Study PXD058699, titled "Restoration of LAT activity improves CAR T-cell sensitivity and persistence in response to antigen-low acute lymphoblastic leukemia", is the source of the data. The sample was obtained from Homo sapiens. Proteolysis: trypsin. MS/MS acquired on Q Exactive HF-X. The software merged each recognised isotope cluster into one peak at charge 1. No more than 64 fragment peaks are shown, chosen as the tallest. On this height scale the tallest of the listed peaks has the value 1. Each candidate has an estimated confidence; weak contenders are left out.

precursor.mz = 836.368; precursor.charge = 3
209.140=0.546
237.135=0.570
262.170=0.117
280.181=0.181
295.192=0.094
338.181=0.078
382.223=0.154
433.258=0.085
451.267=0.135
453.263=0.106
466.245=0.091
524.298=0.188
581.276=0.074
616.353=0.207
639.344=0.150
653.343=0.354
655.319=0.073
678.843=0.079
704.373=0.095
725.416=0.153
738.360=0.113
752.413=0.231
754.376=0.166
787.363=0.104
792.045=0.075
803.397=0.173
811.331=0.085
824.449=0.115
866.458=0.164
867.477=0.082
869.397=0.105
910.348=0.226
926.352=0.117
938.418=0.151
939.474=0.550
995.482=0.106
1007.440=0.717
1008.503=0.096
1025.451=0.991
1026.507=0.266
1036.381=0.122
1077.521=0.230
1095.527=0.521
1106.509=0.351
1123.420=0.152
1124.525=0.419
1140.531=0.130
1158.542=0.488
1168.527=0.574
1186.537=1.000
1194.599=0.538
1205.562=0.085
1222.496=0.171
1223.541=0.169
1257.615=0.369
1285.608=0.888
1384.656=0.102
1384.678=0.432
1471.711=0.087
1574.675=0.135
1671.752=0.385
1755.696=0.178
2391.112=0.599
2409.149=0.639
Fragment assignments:
- 616.353: b5
- 639.344: y5
- 754.376: y6
- 824.449: b7
- 869.397: y7
- 938.418: y8-H3PO4
- 939.474: b8
- 1008.503: b9-H2O
- 1025.451: y9-H3PO4
- 1026.507: b9
- 1123.420: y9
- 1124.525: y10-H3PO4
- 1158.542: a10
- 1168.527: b10-H2O
- 1186.537: b10
- 1222.496: y10
- 1257.615: a11
- 1285.608: b11
- 1384.678: b12
- 1471.711: b13
Putative peptide: R[+6.0201]LPQDHADSC[+57.0215]VVSS[+79.9663]DDEELSR[+6.0201]
Reliability: 0.98
PTMs: a heavy SILAC label on R1, carbamidomethylation on C10, phosphorylation on S14 and a heavy SILAC label on R21 | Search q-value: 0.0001 | Precursor neutral mass: 2506.082 Da